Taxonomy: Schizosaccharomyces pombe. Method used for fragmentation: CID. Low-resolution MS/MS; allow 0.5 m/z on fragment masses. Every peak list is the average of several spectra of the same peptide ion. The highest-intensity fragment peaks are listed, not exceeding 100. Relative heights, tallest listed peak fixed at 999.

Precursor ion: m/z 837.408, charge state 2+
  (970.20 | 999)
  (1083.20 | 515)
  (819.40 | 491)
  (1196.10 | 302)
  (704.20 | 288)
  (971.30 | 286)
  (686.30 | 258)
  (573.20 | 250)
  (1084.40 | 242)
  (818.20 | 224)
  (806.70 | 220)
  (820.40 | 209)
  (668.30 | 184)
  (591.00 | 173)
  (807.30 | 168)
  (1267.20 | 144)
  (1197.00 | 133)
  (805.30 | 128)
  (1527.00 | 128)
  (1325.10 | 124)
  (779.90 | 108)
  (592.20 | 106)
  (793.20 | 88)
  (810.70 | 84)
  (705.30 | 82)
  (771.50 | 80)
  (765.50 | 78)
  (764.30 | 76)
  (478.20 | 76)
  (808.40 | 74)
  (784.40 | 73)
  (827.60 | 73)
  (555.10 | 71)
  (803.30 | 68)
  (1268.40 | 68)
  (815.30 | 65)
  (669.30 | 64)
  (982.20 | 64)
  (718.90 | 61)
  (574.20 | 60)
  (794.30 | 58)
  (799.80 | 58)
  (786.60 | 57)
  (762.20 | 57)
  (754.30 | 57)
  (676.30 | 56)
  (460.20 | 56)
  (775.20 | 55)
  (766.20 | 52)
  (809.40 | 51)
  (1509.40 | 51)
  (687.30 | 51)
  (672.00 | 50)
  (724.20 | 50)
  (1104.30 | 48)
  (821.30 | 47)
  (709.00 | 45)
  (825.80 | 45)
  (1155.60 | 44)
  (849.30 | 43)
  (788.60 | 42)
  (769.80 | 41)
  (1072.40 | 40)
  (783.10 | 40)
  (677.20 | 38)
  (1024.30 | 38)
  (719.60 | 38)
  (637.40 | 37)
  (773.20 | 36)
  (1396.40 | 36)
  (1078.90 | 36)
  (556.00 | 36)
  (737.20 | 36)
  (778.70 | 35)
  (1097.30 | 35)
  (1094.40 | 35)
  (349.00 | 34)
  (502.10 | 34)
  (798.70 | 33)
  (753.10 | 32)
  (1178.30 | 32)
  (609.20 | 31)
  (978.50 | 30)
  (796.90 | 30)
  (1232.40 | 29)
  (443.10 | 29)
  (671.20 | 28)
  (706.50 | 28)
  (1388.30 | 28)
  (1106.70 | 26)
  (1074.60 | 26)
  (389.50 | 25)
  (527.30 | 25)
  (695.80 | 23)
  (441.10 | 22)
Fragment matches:
y3 +AMK: 349.00
y7: 807.30
y8 +Y: 970.20
y9 +I: 1083.20
y10 +L: 1196.10
y11 +A: 1267.20
b6: 591.00
b7 +I: 704.20
b9 +YD: 982.20
b10 +D: 1097.30
b6-H2O: 573.20
b7-H2O: 686.30
b8-H2O: 849.30
b14-H2O: 1509.40
b6-H2O iso1: 574.20
b7-H2O iso1: 687.30
b7 iso1: 705.30
y7 iso1: 808.40
y8 iso1: 971.30
y10 iso1: 1197.00
Proposed peptide: TTGFALIYDDVEAMK, firm
Modifications: none
Chemical formula: C75H116N16O25S
Share of listed intensity explained: 44%